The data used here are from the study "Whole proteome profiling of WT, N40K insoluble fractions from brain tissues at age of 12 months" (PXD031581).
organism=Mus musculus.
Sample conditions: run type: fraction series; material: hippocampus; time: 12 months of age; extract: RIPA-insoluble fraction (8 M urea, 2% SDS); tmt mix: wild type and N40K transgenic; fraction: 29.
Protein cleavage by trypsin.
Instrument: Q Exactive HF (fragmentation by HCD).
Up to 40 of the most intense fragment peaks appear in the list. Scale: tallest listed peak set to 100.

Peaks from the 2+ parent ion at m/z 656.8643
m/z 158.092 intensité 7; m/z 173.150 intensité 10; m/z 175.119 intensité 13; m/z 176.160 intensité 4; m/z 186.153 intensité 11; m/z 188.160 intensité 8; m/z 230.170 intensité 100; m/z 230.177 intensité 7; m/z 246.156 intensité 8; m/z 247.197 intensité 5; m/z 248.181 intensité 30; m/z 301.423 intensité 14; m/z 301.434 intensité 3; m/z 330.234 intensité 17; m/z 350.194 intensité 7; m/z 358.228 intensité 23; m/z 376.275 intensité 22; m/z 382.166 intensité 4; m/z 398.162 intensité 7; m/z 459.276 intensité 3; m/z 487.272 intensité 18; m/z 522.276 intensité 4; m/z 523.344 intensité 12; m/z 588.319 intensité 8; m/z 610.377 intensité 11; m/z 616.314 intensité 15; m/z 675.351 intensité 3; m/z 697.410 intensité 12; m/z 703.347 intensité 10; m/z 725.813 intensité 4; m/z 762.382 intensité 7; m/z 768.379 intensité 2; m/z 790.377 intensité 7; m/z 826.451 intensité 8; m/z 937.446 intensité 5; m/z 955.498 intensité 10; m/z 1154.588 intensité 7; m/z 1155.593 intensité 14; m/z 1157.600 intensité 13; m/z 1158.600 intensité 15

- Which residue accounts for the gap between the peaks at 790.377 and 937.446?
  For a gap of 147.069, the match is phenylalanine (F), with residue mass 147.068.

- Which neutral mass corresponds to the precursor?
  1311.714 Da, the result of (m/z minus 1.00728) times 2.

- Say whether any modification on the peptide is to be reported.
  Yes, namely a TMT 6/10/11-plex tag on the N-terminus and a TMT 6/10/11-plex tag on K7.

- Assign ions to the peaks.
  y1 +K(tmt) (376.28), y2 +F (523.34), y3 +S (610.38), y4 +S (697.41), y5 +E (826.45), y6 +E (955.50), b1 +(tmt)-Q (358.23), b2 +E (487.27), b3 +E (616.31), b4 +S (703.35), b5 +S (790.38), b6 +F (937.45), a1 (330.23), a2 (459.28), a3 (588.32), a4 (675.35), a5 (762.38), tag ion (230.17)

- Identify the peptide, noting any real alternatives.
  (tmt)-QEESSFK(tmt) (prob. 0.99)

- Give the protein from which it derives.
  Serine/threonine-protein kinase WNK1 (Wnk1, P83741), residues 584 to 590.